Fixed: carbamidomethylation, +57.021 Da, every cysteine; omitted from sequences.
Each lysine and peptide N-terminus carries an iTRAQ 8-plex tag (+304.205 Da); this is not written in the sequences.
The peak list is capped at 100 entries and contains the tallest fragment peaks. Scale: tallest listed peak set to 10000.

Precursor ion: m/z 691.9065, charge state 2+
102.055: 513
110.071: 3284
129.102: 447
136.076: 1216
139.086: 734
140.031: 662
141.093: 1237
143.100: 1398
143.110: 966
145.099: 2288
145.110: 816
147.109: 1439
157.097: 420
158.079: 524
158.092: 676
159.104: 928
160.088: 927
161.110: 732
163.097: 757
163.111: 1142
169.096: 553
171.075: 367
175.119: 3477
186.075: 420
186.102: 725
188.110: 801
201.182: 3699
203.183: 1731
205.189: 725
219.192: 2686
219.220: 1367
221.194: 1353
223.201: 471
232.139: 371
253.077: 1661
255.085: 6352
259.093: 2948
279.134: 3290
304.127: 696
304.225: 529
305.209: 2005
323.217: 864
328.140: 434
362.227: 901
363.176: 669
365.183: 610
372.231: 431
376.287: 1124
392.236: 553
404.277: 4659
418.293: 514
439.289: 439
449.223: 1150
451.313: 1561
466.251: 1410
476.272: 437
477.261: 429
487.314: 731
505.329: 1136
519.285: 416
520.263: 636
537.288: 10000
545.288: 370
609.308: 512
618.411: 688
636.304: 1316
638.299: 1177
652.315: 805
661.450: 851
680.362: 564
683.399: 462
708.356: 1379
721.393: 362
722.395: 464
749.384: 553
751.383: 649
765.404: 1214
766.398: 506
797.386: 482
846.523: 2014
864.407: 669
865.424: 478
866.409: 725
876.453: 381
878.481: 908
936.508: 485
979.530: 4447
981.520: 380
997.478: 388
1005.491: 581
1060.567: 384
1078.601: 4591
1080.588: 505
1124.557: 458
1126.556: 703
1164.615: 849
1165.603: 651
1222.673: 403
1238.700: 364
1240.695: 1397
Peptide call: VTIIDAPGHR, probability 99%
Mods: only the fixed ones; Theoretical neutral mass: 1381.7985 Da; Precursor mass error: -0.0 ppm; Share of listed intensity explained: 33%; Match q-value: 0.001; Termini: one end was not made by the enzyme
Assigned peaks: y5 = 537.288; b1 = 404.277; y9 = 979.530; y1 = 175.119; immonium H = 110.071; b5 = 846.523; y4 = 466.251; y7 = 765.404; y4-NH3 = 449.223; b2 = 505.329; a1 = 376.287; y8 = 878.481; y6 = 652.315; b2-H2O = 487.314; b3 = 618.411; y1-NH3 = 158.092; int APGH = 363.176; y5-NH3 = 520.263; precursor-NH3++ = 683.399

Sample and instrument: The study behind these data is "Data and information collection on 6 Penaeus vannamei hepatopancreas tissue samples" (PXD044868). Biological source: Penaeus vannamei. The sample: material: hepatopancreas; treatment: white spot syndrome virus infection; time: 12 h post infection. Proteolysis: trypsin. Acquisition was done on Q Exactive HF.